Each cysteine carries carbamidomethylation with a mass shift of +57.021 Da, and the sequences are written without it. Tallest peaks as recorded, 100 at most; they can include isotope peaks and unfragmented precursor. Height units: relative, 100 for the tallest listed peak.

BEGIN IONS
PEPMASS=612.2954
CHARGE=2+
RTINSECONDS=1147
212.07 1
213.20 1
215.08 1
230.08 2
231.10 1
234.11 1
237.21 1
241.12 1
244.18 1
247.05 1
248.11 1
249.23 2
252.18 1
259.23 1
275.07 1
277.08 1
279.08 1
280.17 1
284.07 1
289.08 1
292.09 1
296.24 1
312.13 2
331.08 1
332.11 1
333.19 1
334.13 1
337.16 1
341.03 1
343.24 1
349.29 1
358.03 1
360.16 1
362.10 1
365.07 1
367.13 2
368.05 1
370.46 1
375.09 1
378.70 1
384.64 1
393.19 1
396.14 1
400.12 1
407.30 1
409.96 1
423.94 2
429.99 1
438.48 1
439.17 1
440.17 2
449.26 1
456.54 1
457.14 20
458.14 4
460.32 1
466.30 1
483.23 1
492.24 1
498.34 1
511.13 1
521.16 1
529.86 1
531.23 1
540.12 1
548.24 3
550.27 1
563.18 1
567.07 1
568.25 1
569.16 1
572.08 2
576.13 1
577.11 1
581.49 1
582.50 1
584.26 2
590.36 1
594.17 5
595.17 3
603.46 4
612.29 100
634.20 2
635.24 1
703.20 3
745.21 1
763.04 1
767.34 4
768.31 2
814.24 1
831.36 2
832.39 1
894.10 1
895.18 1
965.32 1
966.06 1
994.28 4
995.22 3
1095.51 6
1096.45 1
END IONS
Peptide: KTYQMDPANR
Confidence: confident
Alternative assignments: none close
Calculated mass: 1222.5765 Da
Precursor error: -0.2 ppm
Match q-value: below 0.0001
Species: Bacillus subtilis
Neutral mass: 1222.576 Da
Order not shown by the fragments: N9-R10
Fragment annotation:
457.14  y4
1095.51  y9
767.34  b6
994.28  y8
603.46  precursor-H2O++
458.14  y4 iso1
548.24  y9++
703.20  y6
995.22  y8 iso1
572.08  y5
831.36  y7
230.08  b2
634.20  b5-H2O
768.31  b6 iso1
440.17  y4-NH3
393.19  b3
1096.45  y9 iso1
213.20  b2-NH3
212.07  b2-H2O
521.16  b4
360.16  y3
365.07  a3
289.08  y2
832.39  y7 iso1

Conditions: Biological source: Bacillus subtilis subsp. subtilis NCIB 3610 = ATCC 6051 = DSM 10. Sample conditions: strain: NCIB 3610; material: pellicle biofilm cells; time: 28 h. The digestion used trypsin. Spectra were acquired by HCD fragmentation. Expect fragment mass errors of up to 0.5 m/z.